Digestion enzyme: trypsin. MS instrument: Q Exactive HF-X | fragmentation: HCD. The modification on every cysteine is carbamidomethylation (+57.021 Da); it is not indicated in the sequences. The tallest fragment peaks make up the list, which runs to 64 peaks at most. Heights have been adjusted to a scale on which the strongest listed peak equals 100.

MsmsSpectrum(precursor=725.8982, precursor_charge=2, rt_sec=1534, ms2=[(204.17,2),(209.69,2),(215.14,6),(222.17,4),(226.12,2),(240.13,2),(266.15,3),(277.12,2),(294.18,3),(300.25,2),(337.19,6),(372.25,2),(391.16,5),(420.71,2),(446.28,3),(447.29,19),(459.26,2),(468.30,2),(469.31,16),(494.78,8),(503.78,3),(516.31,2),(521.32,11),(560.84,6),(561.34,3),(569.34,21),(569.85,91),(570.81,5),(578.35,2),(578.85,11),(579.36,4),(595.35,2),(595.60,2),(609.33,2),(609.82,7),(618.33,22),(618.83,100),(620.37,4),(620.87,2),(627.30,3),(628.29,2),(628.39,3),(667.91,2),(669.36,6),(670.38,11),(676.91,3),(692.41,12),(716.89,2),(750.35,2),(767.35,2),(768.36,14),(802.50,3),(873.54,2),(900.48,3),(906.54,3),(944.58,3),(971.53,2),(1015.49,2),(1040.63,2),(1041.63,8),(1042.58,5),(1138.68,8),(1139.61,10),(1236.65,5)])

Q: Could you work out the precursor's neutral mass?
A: Evaluating 2 × (m/z − 1.00728) gives 1449.782 Da.

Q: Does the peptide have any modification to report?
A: Yes, it has a SILAC label on K7, phosphorylation on S10 and a SILAC label on K14.

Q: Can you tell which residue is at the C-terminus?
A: K, that is, lysine.

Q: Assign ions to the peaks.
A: y12^2+ 618.83 | y12-98^2+ 569.85 | y4 447.29 | PPAAK(+4) internal 469.31 | y7 768.36 | y7-98 670.38 | y11-98^2+ 521.32 | y11 1139.61 | y12-98 1138.68 | y11-98 1041.63 | y12-18^2+ 609.82 | y13^2+ 669.36 | PPAA internal 337.19 | b2 215.14 | y2 222.17 | y13-98^2+ 620.37 | p-98^2+ 676.91 | PPA internal 266.15 | b3-18 294.18 | b10-98 906.54 | y8 900.48 | y8-98 802.50 | y10-98 944.58 | p-18^2+ 716.89 | y2-18 204.17 | y9-98 873.54 | PAA internal 240.13 | PAAK(+4) internal 372.25 | y7-18 750.35 | PQ internal 226.12 | y5-98 516.31

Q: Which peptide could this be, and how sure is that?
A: ITPPAAK(+4)PGS(ph)PQAK(+4)
Est. probability: 0.99

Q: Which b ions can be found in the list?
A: b2.

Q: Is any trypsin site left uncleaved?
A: Count: 0.